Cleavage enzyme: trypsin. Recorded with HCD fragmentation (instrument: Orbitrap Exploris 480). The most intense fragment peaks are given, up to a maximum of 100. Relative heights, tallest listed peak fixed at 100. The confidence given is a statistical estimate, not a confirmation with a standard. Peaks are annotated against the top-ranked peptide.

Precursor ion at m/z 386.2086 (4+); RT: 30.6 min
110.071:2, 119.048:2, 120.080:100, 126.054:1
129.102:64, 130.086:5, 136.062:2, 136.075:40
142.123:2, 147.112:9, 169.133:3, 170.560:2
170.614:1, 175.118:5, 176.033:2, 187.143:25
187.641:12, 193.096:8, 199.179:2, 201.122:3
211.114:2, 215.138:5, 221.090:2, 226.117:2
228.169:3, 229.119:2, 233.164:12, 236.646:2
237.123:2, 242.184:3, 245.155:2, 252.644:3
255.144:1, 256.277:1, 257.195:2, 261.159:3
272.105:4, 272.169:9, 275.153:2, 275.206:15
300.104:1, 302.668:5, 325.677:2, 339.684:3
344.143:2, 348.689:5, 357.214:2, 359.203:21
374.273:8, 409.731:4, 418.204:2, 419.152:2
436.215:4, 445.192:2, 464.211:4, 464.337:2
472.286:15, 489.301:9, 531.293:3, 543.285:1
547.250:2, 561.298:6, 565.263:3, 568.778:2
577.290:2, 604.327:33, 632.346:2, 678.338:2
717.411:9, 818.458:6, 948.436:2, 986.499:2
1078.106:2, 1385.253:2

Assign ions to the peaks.
147.112 y1+ +K, 275.206 y2+ +K, 374.273 y3+ +V, 187.641 y3++, 489.301 y4+ +D, 245.155 y4++, 604.327 y5+ +D, 302.668 y5++, 717.411 y6+ +L, 818.458 y7+ +T, 409.731 y7++, 577.290 y10++ +N(deam)GY, 261.159 b2+ +FL, 252.644 b4++ +KN(deam), 561.298 b5+ +G, 129.102 y1-H2O+, 130.086 y1-NH3+, 257.195 y2-H2O+, 568.778 y10-NH3++, 543.285 b5-H2O+, 233.164 a2+, 187.143 int(TL-CO), 193.096 int(GY-CO), 201.122 int(LD-CO), 215.138 int(TL), 221.090 int(GY), 228.169 int(VK), 229.119 int(LD), 242.184 int(LK), 344.143 int(LDD), 357.214 int(LKN(deam)), 445.192 int(TLDD), 464.211 int(KN(deam)GY), 120.080 immonium F, 136.075 immonium Y

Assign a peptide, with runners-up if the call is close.
FLKN(deam)GYTLDDVKK - 0.98